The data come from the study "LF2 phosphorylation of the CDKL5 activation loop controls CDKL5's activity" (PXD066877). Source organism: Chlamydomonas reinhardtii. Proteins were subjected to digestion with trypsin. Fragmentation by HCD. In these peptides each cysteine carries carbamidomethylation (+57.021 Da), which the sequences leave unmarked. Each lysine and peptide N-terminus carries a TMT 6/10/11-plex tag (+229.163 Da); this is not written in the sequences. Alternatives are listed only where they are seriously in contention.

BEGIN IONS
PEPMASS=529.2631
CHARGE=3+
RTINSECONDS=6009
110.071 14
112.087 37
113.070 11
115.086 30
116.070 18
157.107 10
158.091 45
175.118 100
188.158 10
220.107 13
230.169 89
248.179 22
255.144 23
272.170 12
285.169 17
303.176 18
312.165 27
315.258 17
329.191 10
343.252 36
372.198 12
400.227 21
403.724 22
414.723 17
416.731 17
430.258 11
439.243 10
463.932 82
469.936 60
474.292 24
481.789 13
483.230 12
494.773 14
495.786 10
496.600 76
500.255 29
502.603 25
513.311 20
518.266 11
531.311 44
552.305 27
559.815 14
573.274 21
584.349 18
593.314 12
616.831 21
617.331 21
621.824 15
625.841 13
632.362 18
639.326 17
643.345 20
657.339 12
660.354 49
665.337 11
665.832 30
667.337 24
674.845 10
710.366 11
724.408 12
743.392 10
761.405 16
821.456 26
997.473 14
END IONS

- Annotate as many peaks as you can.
  y1 +R (175.118), y3 +GA (303.176), b1 +L (343.252), b2 +M (474.292), b3 +G (531.311), b4 +E (660.354), b5 +T (761.405), b7++ +AR (494.773), y1-H2O (157.107), y1-NH3 (158.091), y4-H3PO4 (372.198), y5-H3PO4 (500.255), y8-H3PO4++ (414.723), y11-H3PO4++ (573.274), b5-H2O (743.392), b9-H3PO4++ (593.314), b10-H3PO4++ (621.824), b11-H3PO4++ (657.339), a1 (315.258), a4 (632.362), precursor-H3PO4+++ (496.600), internal-TAR (329.191), Imm-R-NH3 (112.087), tag ion (230.169)

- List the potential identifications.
  LMGETARQS(ph)GAR
Certainty: secure, 99%

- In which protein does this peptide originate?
  Uncharacterized protein (CHLRE_02g095149v5, A0A2K3E1X6), residues 197 to 208.

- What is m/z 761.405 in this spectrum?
  Peak m/z 761.405 -> b5: the first 5 residues (LMGET), charge 1+.

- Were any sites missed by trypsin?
  It contains 1, located after R7.